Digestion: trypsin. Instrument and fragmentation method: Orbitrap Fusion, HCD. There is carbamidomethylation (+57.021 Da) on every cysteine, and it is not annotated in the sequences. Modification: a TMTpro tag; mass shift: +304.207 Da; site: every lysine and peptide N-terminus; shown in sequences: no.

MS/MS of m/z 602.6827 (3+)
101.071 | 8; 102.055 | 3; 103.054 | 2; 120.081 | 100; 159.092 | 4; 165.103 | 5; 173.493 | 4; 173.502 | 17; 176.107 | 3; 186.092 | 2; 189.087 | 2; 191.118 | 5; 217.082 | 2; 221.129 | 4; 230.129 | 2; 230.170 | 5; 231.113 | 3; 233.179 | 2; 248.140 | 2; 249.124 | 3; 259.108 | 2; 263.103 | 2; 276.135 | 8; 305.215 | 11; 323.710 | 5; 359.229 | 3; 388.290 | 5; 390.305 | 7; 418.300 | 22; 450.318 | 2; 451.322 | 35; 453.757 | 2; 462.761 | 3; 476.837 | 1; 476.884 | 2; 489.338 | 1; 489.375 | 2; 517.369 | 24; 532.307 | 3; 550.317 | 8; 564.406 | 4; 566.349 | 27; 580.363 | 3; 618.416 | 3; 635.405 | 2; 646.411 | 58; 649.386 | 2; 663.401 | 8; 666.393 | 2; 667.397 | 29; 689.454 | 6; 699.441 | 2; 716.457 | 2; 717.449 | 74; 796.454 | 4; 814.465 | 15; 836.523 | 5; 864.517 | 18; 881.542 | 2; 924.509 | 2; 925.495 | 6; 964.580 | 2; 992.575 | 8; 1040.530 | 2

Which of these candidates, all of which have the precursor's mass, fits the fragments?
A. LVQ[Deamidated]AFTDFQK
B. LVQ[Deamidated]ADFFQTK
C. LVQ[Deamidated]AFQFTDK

Option C: LVQ[Deamidated]AFQFTDK. Number of matched b and y ions: 6 for A, 5 for B and 10 for C.

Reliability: very high
Peaks accounted for:
  101.071 immonium Q
  120.081 immonium F
  189.087 internal TD-CO
  217.082 internal TD
  221.129 internal FT-CO
  231.113 internal FT-H2O
  248.140 internal FQ-CO
  249.124 internal FT
  276.135 internal FQ
  305.215 whole tag
  390.305 a(1)
  418.300 b(1)
  451.322 y(1)
  462.761 y(5)-H2O^2+
  489.375 a(2)
  517.369 b(2)
  566.349 y(2)
  618.416 a(3)
  646.411 b(3)
  649.386 y(3)-H2O
  667.397 y(3)
  689.454 a(4)
  699.441 b(4)-H2O
  717.449 b(4)
  796.454 y(4)-H2O
  814.465 y(4)
  836.523 a(5)
  864.517 b(5)
  924.509 y(5)-H2O
  925.495 y(5)-NH3
  964.580 a(6)
  992.575 b(6)